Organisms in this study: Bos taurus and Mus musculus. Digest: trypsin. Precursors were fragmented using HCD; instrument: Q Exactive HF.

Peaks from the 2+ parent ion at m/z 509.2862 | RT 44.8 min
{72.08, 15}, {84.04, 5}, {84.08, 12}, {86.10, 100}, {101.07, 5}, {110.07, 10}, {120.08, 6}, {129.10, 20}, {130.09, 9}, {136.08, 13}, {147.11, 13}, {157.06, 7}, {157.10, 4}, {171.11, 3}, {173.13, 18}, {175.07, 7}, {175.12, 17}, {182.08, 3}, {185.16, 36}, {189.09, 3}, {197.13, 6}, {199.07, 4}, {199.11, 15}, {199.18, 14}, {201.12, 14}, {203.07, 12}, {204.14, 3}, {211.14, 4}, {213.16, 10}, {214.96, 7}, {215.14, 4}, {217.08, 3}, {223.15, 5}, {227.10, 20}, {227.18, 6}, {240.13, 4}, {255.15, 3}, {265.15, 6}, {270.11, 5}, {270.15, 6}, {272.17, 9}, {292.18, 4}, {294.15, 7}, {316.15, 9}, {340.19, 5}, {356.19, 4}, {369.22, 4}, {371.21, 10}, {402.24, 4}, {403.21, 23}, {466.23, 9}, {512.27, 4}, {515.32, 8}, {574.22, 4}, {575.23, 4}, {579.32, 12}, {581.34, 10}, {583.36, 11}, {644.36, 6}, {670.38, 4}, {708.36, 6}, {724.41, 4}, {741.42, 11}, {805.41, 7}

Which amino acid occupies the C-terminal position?
Lysine (K)

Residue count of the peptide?
It has 9 residues.

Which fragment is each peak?
147.11: y(1)
294.15: y(2)
466.23: y(4)
579.32: y(5)
708.36: y(6)
805.41: y(7)
403.21: y(7)^2
213.16: b(2)
129.10: y(1)-18
130.09: y(1)-17
402.24: y(4)-64
515.32: y(5)-64
644.36: y(6)-64
741.42: y(7)-64
371.21: y(7)-64^2
185.16: a(2)
340.19: internal PEI
512.27: internal PEITA
72.08: immonium V
84.04: immonium E-18
84.08: immonium K-17
86.10: immonium L/I

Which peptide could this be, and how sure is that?
IVPEITAM(+15.99)K
ID confidence: 0.99

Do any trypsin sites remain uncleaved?
No missed sites.

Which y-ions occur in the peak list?
y1, y2, y4, y5, y6 and y7.

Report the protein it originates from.
DNA topoisomerase 2-beta (Top2b, Q64511, Mus musculus), residues 1230 to 1238.